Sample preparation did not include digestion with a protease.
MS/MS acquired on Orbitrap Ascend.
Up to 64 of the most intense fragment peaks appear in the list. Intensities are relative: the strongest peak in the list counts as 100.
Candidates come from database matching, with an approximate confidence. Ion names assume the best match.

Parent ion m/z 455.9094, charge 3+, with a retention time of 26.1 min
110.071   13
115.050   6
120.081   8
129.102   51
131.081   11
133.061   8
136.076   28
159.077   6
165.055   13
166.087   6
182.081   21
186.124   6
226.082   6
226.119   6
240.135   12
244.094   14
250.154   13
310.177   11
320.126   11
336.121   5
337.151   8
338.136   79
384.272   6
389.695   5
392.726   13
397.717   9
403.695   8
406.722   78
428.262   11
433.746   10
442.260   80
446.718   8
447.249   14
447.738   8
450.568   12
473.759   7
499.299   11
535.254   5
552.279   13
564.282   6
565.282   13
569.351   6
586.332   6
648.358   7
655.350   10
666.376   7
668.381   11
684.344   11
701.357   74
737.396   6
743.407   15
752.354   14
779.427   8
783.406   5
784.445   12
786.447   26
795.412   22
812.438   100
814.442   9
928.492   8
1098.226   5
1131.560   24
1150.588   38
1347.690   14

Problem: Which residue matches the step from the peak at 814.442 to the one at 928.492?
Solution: That is a gap of 114.050, so it matches asparagine (N) (residue mass 114.043).

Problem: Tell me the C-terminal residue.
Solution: Y (tyrosine).

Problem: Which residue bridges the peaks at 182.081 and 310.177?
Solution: Here the gap is 128.096, a match for lysine (K) with its residue mass of 128.095.

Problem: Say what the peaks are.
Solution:
* 182.081 = y1+ +Y
* 310.177 = y2+ +K
* 552.279 = y4+ +NQ
* 384.272 = b3+ +RKV
* 499.299 = b4+ +D
* 250.154 = b4++
* 586.332 = b5+ +S
* 701.357 = b6+ +D
* 814.442 = b7+ +L
* 928.492 = b8+ +N
* 535.254 = y4-NH3+
* 786.447 = a7+
* 136.076 = imm(Y)

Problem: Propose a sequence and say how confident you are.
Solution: RKVDSDLNQKY - 99%

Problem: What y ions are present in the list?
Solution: y1, y2 and y4.